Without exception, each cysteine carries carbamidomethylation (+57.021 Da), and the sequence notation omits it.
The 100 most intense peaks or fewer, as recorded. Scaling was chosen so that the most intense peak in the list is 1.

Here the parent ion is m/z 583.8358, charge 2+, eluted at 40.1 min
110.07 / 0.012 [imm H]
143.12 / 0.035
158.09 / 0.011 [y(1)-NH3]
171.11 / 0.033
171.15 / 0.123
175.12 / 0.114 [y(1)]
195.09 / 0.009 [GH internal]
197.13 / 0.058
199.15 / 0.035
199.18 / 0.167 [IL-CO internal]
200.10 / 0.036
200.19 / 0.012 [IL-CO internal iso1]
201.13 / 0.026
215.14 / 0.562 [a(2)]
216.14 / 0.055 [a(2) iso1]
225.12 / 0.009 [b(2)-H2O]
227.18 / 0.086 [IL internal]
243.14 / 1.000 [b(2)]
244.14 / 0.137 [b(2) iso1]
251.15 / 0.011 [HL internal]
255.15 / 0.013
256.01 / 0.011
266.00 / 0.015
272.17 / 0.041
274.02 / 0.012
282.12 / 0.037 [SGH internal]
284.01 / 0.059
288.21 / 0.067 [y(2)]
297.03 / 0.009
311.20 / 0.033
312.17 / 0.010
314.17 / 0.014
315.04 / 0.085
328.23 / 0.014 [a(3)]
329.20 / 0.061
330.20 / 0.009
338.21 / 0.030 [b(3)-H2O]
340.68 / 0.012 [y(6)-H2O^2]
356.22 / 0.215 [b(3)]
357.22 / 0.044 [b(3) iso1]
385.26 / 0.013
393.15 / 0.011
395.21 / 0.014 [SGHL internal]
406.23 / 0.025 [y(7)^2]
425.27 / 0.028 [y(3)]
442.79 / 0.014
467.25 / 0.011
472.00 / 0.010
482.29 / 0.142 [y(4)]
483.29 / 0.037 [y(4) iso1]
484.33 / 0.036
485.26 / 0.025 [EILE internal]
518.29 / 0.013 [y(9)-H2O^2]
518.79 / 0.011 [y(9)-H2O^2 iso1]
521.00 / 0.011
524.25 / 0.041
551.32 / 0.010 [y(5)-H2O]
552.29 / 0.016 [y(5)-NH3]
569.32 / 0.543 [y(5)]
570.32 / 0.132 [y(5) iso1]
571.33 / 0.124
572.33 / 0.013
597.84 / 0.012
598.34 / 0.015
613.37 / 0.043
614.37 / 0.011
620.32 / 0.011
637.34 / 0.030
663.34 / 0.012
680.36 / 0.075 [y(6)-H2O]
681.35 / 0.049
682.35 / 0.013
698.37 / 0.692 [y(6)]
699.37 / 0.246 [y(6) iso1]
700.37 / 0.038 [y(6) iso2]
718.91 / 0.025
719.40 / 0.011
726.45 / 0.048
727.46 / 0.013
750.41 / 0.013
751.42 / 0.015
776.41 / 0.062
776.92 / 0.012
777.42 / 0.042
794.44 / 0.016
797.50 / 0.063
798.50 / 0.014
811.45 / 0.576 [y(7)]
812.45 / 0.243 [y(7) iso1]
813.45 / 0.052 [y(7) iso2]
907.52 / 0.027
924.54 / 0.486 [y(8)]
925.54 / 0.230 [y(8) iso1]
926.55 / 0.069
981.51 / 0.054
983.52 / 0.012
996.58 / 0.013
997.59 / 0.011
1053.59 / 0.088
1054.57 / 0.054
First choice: IEILESGHLR (99%)
Formula: C51H87N15O16 | Mass error: +9.9 ppm | Matched intensity: 77% | Bonds covered: 8 of 9

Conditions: The sample analysed here came from Homo sapiens. For these spectra the fragmentation method was HCD.